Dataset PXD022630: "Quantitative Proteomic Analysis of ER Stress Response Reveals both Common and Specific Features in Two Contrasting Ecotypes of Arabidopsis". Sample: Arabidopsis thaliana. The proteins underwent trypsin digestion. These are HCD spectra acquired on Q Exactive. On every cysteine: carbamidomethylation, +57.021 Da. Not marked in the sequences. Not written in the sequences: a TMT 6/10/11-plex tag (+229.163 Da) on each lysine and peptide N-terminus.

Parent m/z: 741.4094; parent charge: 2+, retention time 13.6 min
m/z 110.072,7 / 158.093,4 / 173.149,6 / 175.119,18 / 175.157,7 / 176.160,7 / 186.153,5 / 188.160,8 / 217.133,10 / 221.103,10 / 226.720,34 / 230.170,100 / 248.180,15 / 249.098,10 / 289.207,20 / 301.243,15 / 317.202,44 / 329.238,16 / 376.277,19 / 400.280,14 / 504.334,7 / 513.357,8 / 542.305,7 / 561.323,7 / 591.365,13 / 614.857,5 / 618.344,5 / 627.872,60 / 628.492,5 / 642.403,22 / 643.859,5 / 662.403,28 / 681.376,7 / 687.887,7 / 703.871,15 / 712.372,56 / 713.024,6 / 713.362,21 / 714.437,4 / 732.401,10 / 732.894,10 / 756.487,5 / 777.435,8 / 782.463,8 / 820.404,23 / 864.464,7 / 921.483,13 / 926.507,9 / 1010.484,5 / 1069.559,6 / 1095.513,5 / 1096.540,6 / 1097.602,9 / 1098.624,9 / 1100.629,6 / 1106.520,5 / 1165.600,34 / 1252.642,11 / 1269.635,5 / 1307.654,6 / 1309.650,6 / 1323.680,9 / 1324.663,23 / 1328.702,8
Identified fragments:
376.277 y1 +K
504.334 y2 +Q
591.365 y3 +S
662.403 y4 +A
777.435 y5 +D
864.464 y6 +S
921.483 y7 +G
1165.600 y9 +PF
317.202 b1 +S
561.323 b3 +PF
618.344 b4 +G
820.404 b6 +SD
1106.520 b9 +ASQ
289.207 a1
732.401 precursor-H2O++
732.894 precursor-NH3++
230.170 intact tag
Best match: SPFGSDASQK [0.99]
Modified residues: only the fixed ones
Chemical formula: C59[13C]8H106N14[15N]2O21
Mass error: +7.8 ppm
Intensity explained: 39%
Bond coverage: 8 of 9
Residues the ladder does not order: P2-F3